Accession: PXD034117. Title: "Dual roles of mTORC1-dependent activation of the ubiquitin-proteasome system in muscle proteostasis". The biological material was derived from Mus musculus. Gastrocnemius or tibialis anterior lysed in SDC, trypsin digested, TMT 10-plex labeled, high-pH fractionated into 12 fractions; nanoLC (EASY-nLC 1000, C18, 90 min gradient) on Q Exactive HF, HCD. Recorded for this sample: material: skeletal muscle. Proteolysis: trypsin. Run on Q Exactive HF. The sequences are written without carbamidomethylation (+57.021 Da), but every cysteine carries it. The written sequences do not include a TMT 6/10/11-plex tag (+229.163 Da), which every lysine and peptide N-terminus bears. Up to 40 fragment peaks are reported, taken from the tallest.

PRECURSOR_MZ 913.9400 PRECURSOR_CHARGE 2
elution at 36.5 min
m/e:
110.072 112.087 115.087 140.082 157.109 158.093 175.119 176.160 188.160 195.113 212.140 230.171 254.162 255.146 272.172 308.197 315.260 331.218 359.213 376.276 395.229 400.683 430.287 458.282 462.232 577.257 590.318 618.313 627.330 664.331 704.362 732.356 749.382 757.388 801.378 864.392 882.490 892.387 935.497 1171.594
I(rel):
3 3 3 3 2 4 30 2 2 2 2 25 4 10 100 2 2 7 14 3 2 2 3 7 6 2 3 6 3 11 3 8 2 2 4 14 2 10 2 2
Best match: EVCNCPPLSGPDPR 0.99
Modifications: only the fixed ones; Elemental formula: C73[13C]4H124N21[15N]O25S2; Calculated monoisotopic mass: 1825.8654 Da; Share of listed intensity explained: 83%; Backbone bonds with an ion: 7 of 13; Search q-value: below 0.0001; Source protein: Metalloendopeptidase OMA1, mitochondrial (Oma1, Q9D8H7); Location: 457-470; Taxon: Mus musculus; Neutral mass: 1825.865 Da; Stretches of unproven order: P6-D12
Peak assignments: 112.087: imm. R-NH3, 157.109: y1-H2O, 158.093: y1-NH3, 175.119: y1, 195.113: int(PP), 230.171: cleaved tag, 254.162: y2-H2O, 255.146: y2-NH3, 272.172: y2, 308.197: int(PPL), 331.218: a1, 359.213: b1, 395.229: int(PPLS), 430.287: a2, 458.282: b2, 590.318: a3, 618.313: b3, 704.362: a4, 732.356: b4, 864.392: a5, 892.387: b5, 935.497: y9